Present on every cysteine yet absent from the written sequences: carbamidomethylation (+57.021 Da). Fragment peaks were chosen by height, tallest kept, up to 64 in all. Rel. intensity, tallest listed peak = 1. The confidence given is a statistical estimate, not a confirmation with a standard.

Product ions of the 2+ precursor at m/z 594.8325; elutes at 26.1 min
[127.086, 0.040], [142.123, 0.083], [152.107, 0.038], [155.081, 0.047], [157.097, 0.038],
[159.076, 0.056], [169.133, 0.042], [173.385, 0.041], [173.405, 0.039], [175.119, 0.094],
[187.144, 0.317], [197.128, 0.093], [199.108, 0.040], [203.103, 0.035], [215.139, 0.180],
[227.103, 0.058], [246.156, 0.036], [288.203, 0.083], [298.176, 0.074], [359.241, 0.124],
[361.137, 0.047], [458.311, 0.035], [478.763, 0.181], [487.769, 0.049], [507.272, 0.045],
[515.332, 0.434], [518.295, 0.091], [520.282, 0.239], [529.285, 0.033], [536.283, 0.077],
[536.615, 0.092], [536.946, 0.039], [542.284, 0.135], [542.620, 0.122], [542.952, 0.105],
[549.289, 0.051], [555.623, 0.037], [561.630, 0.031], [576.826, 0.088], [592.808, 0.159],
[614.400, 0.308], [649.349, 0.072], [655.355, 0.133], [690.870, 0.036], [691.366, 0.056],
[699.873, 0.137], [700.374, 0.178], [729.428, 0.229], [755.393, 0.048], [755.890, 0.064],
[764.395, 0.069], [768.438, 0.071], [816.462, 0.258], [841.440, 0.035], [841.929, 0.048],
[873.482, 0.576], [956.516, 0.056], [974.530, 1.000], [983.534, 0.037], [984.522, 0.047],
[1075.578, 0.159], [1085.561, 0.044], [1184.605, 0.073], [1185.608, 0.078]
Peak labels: y1 +R 175.12; y2 +A 246.16; y3 +L 359.24; y4 +V 458.31; y5 +G 515.33; y6 +V 614.40; y7 +N[+0.9840] 729.43; y8 +S 816.46; y9 +G 873.48; y10 +T 974.53; y10++ 487.77; y11 +T 1075.58; b2 +LT 215.14; y10-H2O 956.52; y10-H2O++ 478.76; y11-H2O++ 529.29; b2-H2O 197.13; b3-H2O 298.18; a2 187.14; int. VG 157.10; int. TG 159.08; int. TT 203.10; int. TGSN[+0.9840] 361.14
Putative peptide: LTTGSN[+0.9840]VGVLAR - firm
Elemental formula: C50H89N15O18
Monoisotopic mass: 1187.6510 Da
Error: -0.5 ppm
Stretches of unproven order: none

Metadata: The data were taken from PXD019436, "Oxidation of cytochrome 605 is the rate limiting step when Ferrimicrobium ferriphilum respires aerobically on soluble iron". Sample source (organism): Ferrimicrobium acidiphilum DSM 19497. Recorded for this sample: run type: fraction series; strain: DSM 19497; material: cells; fraction: basic reverse phase fraction 08. Enzyme: trypsin. Setup: Orbitrap Fusion, HCD.